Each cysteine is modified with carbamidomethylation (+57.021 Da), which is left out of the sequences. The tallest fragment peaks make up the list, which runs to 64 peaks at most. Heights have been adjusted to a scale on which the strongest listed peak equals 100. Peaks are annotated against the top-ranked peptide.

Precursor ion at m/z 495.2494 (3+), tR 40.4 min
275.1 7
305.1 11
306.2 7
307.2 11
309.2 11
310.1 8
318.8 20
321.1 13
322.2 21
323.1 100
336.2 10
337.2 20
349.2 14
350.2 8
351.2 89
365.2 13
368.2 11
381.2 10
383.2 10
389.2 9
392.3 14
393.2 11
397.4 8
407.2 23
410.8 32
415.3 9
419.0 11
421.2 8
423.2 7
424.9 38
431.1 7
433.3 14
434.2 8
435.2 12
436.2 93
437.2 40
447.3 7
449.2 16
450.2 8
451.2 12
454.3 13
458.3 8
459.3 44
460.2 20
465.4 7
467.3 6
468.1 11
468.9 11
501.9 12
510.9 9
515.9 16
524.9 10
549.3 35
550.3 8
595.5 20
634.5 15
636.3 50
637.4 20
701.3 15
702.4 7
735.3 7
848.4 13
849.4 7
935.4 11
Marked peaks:
305.1: y3 +TGK
549.3: y5 +FP
275.1: y5²⁺
636.3: y6 +S
392.3: y7²⁺ +M[Oxidation]
701.3: b7
351.2: b7²⁺
848.4: b8 +M[Oxidation]
424.9: b8²⁺
935.4: b9 +S
459.3: b9-H2O²⁺
468.1: b9²⁺ or b5-H2O
550.3: y5 iso1
637.4: y6 iso1
702.4: b7 iso1
849.4: b8 iso1
ID: QSVGNKSM[Oxidation]SFPTGK
Probability correct: 0.40
Not ruled out: another sequence or form [0.60]
Neutral mass: 1482.726 Da

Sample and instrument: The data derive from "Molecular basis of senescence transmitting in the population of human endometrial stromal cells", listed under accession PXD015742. The specimen is from Homo sapiens. Proteins were cut into peptides with trypsin. What were the spectra measured on? LTQ Orbitrap Velos. Fragment m/z values are accurate only to about 0.5.